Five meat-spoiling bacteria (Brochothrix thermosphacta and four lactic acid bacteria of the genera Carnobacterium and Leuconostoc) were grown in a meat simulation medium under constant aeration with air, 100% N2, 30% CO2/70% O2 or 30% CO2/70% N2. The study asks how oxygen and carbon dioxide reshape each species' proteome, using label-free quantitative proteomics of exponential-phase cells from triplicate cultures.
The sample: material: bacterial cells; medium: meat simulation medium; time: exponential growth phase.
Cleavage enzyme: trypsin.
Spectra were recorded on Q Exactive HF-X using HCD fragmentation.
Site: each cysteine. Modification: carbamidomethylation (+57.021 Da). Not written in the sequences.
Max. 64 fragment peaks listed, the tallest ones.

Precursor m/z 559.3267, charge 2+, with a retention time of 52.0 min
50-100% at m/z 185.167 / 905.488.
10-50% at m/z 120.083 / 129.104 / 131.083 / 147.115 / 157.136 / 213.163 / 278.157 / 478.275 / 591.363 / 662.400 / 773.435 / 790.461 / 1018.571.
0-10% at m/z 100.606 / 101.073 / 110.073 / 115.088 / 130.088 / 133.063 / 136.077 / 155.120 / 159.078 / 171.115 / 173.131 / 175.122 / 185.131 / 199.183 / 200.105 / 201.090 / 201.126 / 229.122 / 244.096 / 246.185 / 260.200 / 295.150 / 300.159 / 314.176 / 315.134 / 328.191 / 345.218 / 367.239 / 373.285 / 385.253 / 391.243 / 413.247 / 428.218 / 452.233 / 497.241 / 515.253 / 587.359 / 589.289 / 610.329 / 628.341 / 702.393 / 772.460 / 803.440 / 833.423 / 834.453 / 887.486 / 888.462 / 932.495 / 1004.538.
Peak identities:
  147.12 y1
  278.16 y2
  391.24 y3
  478.28 y4
  591.36 y5
  662.40 y6
  790.46 y7
  905.49 y8
  1018.57 y9
  213.16 b2
  328.19 b3
  129.10 y1-H2O
  130.09 y1-NH3
  773.44 y7-NH3
  887.49 y8-H2O
  888.46 y8-NH3
  185.17 a2
  157.14 AL-CO internal
  173.13 LS-CO internal
  185.13 AL internal
  200.11 QA internal
  201.13 LS internal
  229.12 LD internal
  244.10 DQ internal
  315.13 DQA internal
  385.25 ALSL internal
  428.22 LDQA internal
  101.07 imm(Q)
Suggested sequence: VLDQALSLMK (confidence 0.99)
PTMs: none
Elemental formula: C49H88N12O15S
Monoisotopic mass: 1116.6213 Da
Mass error: +15.7 ppm
Intensity explained: 74%
Observed mass: 1116.639 Da
Stretches of unproven order: none